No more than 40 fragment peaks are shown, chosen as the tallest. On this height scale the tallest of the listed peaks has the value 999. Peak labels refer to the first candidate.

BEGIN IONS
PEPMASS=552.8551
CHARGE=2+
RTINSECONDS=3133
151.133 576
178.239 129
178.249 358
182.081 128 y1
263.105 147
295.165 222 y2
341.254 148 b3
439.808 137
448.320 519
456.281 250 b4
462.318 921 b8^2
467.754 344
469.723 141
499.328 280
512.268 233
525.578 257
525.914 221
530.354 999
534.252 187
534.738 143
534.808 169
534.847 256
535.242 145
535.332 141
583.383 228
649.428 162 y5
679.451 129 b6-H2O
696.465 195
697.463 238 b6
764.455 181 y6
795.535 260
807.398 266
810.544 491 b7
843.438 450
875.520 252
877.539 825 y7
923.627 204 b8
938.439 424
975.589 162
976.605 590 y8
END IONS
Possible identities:
1. KVLDKLLLY 99%
Mods: none
Elemental formula: C54H93N11O13
Calculated mass: 1103.6954 Da
Precursor error: +0.2 ppm
Matched intensity: 37%
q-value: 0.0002
Species: Homo sapiens
Measured neutral mass: 1103.696 Da
Stretches of unproven order: K5-L6

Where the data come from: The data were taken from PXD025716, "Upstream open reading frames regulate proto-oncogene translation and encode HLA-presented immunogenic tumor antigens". Sampled organism(s): Homo sapiens. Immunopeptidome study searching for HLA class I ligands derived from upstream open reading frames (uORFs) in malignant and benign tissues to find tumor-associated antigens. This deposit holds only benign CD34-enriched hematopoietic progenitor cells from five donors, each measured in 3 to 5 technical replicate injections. The sample: material: CD34-enriched hematopoietic progenitor cells from mobilized blood; clinical group: benign (no hematological malignancy); extract: HLA class I peptides (W6/32 immunoaffinity); method: nano-LC-MS/MS, Orbitrap Fusion Lumos, CID, positive. Take into account that no protease digestion was applied to these peptides. The experiment used CID for fragmentation.